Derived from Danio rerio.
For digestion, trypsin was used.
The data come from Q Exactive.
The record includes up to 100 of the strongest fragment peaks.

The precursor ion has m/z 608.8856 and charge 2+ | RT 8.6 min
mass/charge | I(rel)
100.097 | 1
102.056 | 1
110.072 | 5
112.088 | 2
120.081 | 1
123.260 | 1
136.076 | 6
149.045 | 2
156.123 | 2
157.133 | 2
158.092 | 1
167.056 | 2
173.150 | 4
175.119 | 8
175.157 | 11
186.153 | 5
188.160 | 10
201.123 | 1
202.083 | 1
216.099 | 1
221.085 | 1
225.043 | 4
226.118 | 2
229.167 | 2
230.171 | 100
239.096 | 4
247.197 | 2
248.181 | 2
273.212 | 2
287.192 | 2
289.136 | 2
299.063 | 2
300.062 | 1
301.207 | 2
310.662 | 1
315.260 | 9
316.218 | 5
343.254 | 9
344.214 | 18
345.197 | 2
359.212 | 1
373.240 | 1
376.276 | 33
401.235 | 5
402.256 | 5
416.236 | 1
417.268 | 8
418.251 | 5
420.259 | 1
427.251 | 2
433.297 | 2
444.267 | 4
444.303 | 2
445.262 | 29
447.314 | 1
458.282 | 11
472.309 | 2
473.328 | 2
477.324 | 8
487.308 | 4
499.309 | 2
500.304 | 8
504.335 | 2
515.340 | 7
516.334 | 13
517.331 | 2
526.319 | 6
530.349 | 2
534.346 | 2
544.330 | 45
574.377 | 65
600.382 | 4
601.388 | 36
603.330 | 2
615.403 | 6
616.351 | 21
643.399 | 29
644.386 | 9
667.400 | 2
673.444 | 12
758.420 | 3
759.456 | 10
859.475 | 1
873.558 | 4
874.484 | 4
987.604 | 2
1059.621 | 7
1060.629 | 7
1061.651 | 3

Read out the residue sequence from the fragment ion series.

The precursor's neutral mass is 1215.757 Da, given m/z 608.8856 and charge 2+.

The y ladder begins at 19.018 (water plus a proton) and is read from the C-terminus:
y1 376.276: +357.258 = K(+229.16)
y2 477.324: +101.048 = T
y3 574.377: +97.053 = P
y4 673.444: +99.067 = V
y6 873.558: +200.114 = maybe L/I + S, or T + V; order not shown
Final y -> MH+: 343.21 = N with the terminal +229.16

b-ion ladder, read starting at the N-terminus, from a single proton (1.007):
b1 344.214: +343.207 = N with the terminal +229.16
b2 445.262: +101.048 = T
b3 544.330: +99.068 = V
b4 643.399: +99.069 = V
Last b ion to MH+ minus water: 555.35 = a stretch of undetermined residues

The spectrum matches (tmt)-NTVVPTK(tmt), whose calculated mass is 1215.759 Da.

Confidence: very high, 99%
Annotation: int TV at 201.123; whole tag at 230.171; a1 at 316.218; b1 at 344.214; y1 at 376.276; a2 at 417.268; b2-H2O at 427.251; b2 at 445.262; y2 at 477.324; a3 at 516.334; b3-H2O at 526.319; b3 at 544.330; y3 at 574.377; a4 at 615.403; b4 at 643.399; y4 at 673.444; y6 at 873.558